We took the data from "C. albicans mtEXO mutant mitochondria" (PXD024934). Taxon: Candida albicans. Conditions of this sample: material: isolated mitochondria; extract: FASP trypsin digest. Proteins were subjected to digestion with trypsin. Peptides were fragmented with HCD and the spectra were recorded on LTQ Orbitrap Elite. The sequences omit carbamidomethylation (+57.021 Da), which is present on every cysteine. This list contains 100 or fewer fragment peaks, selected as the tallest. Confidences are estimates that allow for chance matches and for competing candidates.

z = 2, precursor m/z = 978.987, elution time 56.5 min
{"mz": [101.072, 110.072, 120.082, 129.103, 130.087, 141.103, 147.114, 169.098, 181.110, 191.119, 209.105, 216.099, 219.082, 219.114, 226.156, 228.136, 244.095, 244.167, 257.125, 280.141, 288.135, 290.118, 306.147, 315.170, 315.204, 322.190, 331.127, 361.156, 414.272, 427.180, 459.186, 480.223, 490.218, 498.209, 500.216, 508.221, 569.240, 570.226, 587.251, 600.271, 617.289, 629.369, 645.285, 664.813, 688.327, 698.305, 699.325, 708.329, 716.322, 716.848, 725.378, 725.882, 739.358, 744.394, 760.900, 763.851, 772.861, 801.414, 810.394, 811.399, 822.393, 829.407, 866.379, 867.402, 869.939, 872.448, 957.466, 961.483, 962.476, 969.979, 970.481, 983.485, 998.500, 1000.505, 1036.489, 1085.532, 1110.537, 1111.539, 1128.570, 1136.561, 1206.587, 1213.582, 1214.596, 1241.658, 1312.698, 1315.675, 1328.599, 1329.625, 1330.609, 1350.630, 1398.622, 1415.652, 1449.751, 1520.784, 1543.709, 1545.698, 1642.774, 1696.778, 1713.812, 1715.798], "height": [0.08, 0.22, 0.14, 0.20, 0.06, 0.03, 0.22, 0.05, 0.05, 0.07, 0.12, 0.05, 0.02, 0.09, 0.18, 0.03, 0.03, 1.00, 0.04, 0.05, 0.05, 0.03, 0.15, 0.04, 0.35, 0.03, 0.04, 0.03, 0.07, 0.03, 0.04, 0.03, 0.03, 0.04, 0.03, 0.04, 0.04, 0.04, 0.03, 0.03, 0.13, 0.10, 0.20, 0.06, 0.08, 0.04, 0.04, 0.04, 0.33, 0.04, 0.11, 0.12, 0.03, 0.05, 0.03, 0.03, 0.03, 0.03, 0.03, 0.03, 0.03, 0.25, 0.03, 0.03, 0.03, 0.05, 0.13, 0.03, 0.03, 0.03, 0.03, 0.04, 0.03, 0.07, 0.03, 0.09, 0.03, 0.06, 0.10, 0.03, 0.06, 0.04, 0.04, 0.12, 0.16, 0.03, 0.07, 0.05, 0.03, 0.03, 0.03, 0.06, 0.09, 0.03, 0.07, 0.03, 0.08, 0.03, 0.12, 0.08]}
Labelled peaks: 147.114 [y1 +K]; 244.167 [y2 +P]; 315.204 [y3 +A]; 414.272 [y4 +V]; 629.369 [y6 +SQ]; 744.394 [y7 +D]; 872.448 [y8 +Q]; 1000.505 [y9 +Q]; 1128.570 [y10 +Q]; 1241.658 [y11 +I]; 1312.698 [y12 +A]; 1449.751 [y13 +H]; 725.378 [y13(2+)]; 1520.784 [y14 +A]; 760.900 [y14(2+)]; 869.939 [y16(2+) +SM]; 219.114 [b2 +FA]; 306.147 [b3 +S]; 508.221 [b5 +MA]; 645.285 [b6 +H]; 716.322 [b7 +A]; 829.407 [b8 +I]; 957.466 [b9 +Q]; 1085.532 [b10 +Q]; 1213.582 [b11 +Q]; 1328.599 [b12 +D]; 664.813 [b12(2+)]; 1415.652 [b13 +S]; 708.329 [b13(2+)]; 1543.709 [b14 +Q]; 1642.774 [b15 +V]; 1713.812 [b16 +A]; 129.103 [y1-H2O]; 130.087 [y1-NH3]; 226.156 [y2-H2O]; 983.485 [y9-NH3]; 1111.539 [y10-NH3]; 288.135 [b3-H2O]; 490.218 [b5-H2O]; 698.305 [b7-H2O]; 811.399 [b8-H2O]; 1398.622 [b13-NH3]; 699.325 [b13-H2O(2+)]; 763.851 [b14-NH3(2+)]; 1696.778 [b16-NH3]; 191.119 [a2]; 617.289 [a6]; 688.327 [a7]; 801.414 [a8]; 969.979 [parent-H2O(2+)]; 970.481 [parent-NH3(2+)]; 141.103 [internal AP-CO]; 169.098 [internal AP]; 181.110 [internal AH-CO]; 209.105 [internal AH]; 216.099 [internal SQ]; 219.082 [internal SM]; 228.136 [internal QV]; 244.095 [internal QD]; 257.125 [internal QQ]; 280.141 [internal AHA]; 290.118 [internal ASM]; 315.170 [internal SQV]; 322.190 [internal HAI]; 331.127 [internal QDS]; 361.156 [internal ASMA]; 427.180 [internal SMAH]; 459.186 [internal QQDS]; 500.216 [internal QQQD]; 101.072 [Q immonium]; 110.072 [H immonium]; 120.082 [F immonium]; 725.882 [y13(2+) isotope]; 1214.596 [b11 isotope]
Proposed peptides:
1) FASMAHAIQQQDSQVAPK (confidence 99%)
Mods: none
Molecular formula: C84H133N25O27S
Calculated monoisotopic mass: 1955.9523 Da
Measured neutral mass: 1955.959 Da
Residues whose order the peaks leave open: F1-A2